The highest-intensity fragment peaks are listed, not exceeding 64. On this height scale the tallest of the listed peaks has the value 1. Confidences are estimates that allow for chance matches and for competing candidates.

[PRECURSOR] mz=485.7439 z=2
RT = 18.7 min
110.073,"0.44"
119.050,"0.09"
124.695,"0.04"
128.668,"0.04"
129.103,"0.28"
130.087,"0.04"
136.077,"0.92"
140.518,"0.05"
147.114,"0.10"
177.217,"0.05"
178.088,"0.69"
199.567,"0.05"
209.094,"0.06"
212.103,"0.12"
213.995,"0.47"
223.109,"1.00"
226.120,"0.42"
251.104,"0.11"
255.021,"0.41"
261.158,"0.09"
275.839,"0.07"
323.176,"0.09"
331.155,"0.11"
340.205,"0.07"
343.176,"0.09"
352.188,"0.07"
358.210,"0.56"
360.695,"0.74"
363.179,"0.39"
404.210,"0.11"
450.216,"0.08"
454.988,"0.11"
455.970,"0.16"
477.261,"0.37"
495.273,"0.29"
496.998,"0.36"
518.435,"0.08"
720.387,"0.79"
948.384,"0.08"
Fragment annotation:
a2: 223.109
imm. Y: 136.077
y6: 720.387
y6²⁺: 360.695
y3: 358.210
imm. H: 110.073
int(PQ): 226.120
int(PQH): 363.179
y4-H2O: 477.261
y4: 495.273
y1-H2O: 129.103
int(PN): 212.103
b2: 251.104
y7²⁺: 404.210
y1: 147.114
y2: 261.158
int(SPQH): 450.216
y6-NH3²⁺: 352.188
y1-NH3: 130.087
Candidate sequences:
1. YSPQHPNK, probability 99%
Mass error: +6.6 ppm
Share of listed intensity explained: 68%
Source protein: Olfactomedin-4 (OLFM4, Q6UX06)
Taxon: Homo sapiens
Neutral mass: 969.473 Da
Stretches of unproven order: P3-Q4

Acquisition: The sample derives from Homo sapiens. The fragmentation method was HCD.